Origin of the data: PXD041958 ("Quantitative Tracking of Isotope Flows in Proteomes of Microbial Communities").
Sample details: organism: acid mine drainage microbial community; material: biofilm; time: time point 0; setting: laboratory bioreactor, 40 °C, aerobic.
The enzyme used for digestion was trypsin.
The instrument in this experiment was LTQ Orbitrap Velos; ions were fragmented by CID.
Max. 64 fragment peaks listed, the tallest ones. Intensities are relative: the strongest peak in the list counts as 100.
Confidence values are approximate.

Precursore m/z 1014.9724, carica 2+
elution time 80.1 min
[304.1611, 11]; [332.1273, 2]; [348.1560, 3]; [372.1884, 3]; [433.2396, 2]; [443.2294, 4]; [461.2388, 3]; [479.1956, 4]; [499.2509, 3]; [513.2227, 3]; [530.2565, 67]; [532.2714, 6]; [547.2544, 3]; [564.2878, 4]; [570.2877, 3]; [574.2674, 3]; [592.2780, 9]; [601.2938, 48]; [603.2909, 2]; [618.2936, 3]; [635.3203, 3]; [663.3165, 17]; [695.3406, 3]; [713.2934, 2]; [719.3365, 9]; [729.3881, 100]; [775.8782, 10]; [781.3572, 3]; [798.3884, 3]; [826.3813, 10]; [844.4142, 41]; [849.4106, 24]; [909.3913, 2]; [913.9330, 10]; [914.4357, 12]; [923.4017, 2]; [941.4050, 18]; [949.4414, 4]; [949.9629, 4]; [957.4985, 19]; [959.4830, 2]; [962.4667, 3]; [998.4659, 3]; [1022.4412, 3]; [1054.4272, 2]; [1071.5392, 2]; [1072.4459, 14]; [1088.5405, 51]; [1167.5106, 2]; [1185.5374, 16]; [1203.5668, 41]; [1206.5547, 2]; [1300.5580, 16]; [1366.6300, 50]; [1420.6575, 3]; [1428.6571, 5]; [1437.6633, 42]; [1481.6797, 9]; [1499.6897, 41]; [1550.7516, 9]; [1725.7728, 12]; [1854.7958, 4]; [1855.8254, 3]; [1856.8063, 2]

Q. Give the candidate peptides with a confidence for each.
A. MAEFLAYDMIDKAPEER (firm, 99%)

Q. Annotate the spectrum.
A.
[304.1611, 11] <y2>; [332.1273, 2] <b3>; [348.1560, 3] <int AEF>; [372.1884, 3] <?>; [433.2396, 2] <?>; [443.2294, 4] <?>; [461.2388, 3] <int AEFL>; [479.1956, 4] <b4>; [499.2509, 3] <?>; [513.2227, 3] <?>; [530.2565, 67] <y4>; [532.2714, 6] <?>; [547.2544, 3] <?>; [564.2878, 4] <a5>; [570.2877, 3] <?>; [574.2674, 3] <b5-H2O>; [592.2780, 9] <b5>; [601.2938, 48] <y5>; [603.2909, 2] <?>; [618.2936, 3] <?>; [635.3203, 3] <a6>; [663.3165, 17] <b6>; [695.3406, 3] <?>; [713.2934, 2] <?>; [719.3365, 9] <y12 2+>; [729.3881, 100] <y6>; [775.8782, 10] <y13 2+>; [781.3572, 3] <?>; [798.3884, 3] <a7>; [826.3813, 10] <b7>; [844.4142, 41] <y7>; [849.4106, 24] <y14 2+>; [909.3913, 2] <?>; [913.9330, 10] <y15 2+>; [914.4357, 12] <y15 2+ isotope>; [923.4017, 2] <b8-H2O>; [941.4050, 18] <b8>; [949.4414, 4] <?>; [949.9629, 4] <?>; [957.4985, 19] <y8>; [959.4830, 2] <?>; [962.4667, 3] <?>; [998.4659, 3] <?>; [1022.4412, 3] <?>; [1054.4272, 2] <b9-H2O>; [1071.5392, 2] <?>; [1072.4459, 14] <b9>; [1088.5405, 51] <y9>; [1167.5106, 2] <b10-H2O>; [1185.5374, 16] <b10>; [1203.5668, 41] <y10>; [1206.5547, 2] <?>; [1300.5580, 16] <b11>; [1366.6300, 50] <y11>; [1420.6575, 3] <?>; [1428.6571, 5] <b12>; [1437.6633, 42] <y12>; [1481.6797, 9] <b13-H2O>; [1499.6897, 41] <b13>; [1550.7516, 9] <y13>; [1725.7728, 12] <b15>; [1854.7958, 4] <?>; [1855.8254, 3] <?>; [1856.8063, 2] <?>

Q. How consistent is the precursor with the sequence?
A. The error is -1.5 ppm, given a calculated m/z of 1014.9739.